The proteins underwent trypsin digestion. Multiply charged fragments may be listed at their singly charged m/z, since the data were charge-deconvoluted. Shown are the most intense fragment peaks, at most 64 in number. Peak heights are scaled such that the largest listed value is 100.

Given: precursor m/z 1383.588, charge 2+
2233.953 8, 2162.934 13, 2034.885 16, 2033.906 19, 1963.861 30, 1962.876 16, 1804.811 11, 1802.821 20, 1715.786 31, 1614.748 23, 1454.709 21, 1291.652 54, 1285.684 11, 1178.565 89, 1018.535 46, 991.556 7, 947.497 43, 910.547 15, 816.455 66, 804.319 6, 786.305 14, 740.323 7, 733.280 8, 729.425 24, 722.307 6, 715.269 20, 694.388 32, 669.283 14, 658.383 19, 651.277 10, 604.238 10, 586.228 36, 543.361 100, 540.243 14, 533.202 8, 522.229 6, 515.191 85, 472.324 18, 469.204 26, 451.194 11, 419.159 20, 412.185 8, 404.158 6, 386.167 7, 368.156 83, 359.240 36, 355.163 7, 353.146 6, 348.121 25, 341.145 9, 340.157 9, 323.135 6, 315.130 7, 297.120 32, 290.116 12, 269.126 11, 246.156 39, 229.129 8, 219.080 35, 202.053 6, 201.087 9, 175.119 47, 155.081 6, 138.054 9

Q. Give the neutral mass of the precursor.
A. 2765.161 Da, which is the difference m/z − 1.00728 multiplied by 2.

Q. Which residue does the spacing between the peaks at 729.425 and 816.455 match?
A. It works out to 87.030, which fits serine (S) (residue mass 87.032).

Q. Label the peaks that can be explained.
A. {"175.119": "y1", "201.087": "int(AE)", "219.080": "int(AM[+15.9949])", "229.129": "y2-NH3", "246.156": "y2", "290.116": "int(AAM[+15.9949])", "297.120": "b4-H2O", "315.130": "b4", "348.121": "int(M[+15.9949]AE)", "359.240": "y3", "368.156": "b5-H2O", "386.167": "b5", "419.159": "int(AM[+15.9949]AE)", "469.204": "b6-CH4SO", "472.324": "y4", "515.191": "b6-H2O", "533.202": "b6", "540.243": "b7-CH4SO", "543.361": "y5", "586.228": "b7-H2O", "604.238": "b7", "658.383": "y6", "669.283": "b8-CH4SO", "715.269": "b8-H2O", "729.425": "y7", "733.280": "b8", "740.323": "b9-CH4SO", "786.305": "b9-H2O", "804.319": "b9", "816.455": "y8", "947.497": "y9", "1018.535": "y10", "1178.565": "y11", "1291.652": "y12", "1454.709": "y13", "1614.748": "y14", "1715.786": "y15", "1802.821": "y16", "2033.906": "y18", "2162.934": "y19", "2233.953": "y20"}

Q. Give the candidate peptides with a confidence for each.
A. EGGAAM[+15.9949]AEAC[+57.0215]STC[+57.0215]YLC[+57.0215]AMSADALLAR [high, 99%]

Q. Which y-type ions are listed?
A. y1, y2, y3, y4, y5, y6, y7, y8, y9, y10, y11, y12, y13, y14, y15, y16, y18, y19 and y20.

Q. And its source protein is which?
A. Protein transport protein Sec31A isoform X1 (LOC118271775, A0A9R0D7X8, Spodoptera frugiperda), residues 677 to 702 (shared; other genes: 1).

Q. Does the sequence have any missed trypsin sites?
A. None were missed.

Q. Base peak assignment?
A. That's y5 at m/z 543.361, in other words the last 5 residues (ALLAR), charge 1+.